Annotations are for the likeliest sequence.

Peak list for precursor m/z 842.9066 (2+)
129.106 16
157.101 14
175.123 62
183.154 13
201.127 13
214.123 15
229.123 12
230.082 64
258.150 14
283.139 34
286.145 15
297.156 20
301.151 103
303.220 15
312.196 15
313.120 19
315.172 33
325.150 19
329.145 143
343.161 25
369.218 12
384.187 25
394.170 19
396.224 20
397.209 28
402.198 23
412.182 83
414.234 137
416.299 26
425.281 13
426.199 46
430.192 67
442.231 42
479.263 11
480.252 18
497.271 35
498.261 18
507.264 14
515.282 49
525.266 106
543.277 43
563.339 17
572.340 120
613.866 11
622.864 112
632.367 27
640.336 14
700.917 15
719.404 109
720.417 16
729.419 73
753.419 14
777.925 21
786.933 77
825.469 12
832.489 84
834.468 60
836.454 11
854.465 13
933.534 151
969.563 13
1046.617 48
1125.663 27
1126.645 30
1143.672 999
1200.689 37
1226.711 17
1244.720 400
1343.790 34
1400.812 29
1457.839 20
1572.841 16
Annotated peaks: 329.15: b4, 301.15: a4
Shortlist:
* VGGDKMDEAIISYMR, 60%

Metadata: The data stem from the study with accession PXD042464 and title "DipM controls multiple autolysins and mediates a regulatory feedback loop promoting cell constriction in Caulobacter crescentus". The sample analysed here came from Caulobacter vibrioides. Experimental condition: strain: NA1000 derivative; material: cells; extract: anti-FLAG co-immunoprecipitation after formaldehyde crosslinking. Proteins were subjected to digestion with trypsin. MS instrument: Q Exactive Plus | fragmentation: HCD.